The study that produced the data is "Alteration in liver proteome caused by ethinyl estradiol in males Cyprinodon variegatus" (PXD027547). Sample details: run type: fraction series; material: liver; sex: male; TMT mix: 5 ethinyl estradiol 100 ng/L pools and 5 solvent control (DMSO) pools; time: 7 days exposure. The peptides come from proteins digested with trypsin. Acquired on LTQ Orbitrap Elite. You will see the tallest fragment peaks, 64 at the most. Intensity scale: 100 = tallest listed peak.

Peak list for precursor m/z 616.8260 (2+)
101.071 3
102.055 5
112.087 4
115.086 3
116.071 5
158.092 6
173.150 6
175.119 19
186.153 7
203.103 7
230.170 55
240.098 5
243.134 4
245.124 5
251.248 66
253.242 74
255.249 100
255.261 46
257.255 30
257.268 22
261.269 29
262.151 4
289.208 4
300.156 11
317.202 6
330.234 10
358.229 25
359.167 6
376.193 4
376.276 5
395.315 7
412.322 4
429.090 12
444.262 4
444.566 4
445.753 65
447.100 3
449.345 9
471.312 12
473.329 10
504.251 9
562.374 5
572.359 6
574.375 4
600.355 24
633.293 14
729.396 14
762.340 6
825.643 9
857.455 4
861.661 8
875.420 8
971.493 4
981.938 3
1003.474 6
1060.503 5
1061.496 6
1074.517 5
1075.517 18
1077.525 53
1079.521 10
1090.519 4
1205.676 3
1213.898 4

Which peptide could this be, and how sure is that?
(+229.16)-QLEEQNSR (0.99)

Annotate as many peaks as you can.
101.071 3 imm. Q
102.055 5 imm. E
112.087 4 imm. R-17
115.086 3 none
116.071 5 none
158.092 6 y1-17
173.150 6 none
175.119 19 y1
186.153 7 none
203.103 7 none
230.170 55 intact tag
240.098 5 none
243.134 4 none
245.124 5 y2-17
251.248 66 none
253.242 74 none
255.249 100 none
255.261 46 none
257.255 30 none
257.268 22 none
261.269 29 none
262.151 4 y2
289.208 4 none
300.156 11 none
317.202 6 none
330.234 10 a1
358.229 25 b1
359.167 6 y3-17
376.193 4 y3
376.276 5 none
395.315 7 none
412.322 4 none
429.090 12 none
444.262 4 none
444.566 4 none
445.753 65 none
447.100 3 none
449.345 9 none
471.312 12 b2
473.329 10 none
504.251 9 y4
562.374 5 none
572.359 6 a3
574.375 4 none
600.355 24 b3
633.293 14 y5
729.396 14 b4
762.340 6 y6
825.643 9 none
857.455 4 b5
861.661 8 none
875.420 8 y7
971.493 4 b6
981.938 3 none
1003.474 6 none
1060.503 5 none
1061.496 6 none
1074.517 5 none
1075.517 18 none
1077.525 53 none
1079.521 10 none
1090.519 4 none
1205.676 3 none
1213.898 4 none

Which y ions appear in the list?
y1, y2, y3, y4, y5, y6 and y7.

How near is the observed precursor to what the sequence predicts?
Calculation gives m/z 616.8253, hence an error of +1.2 ppm.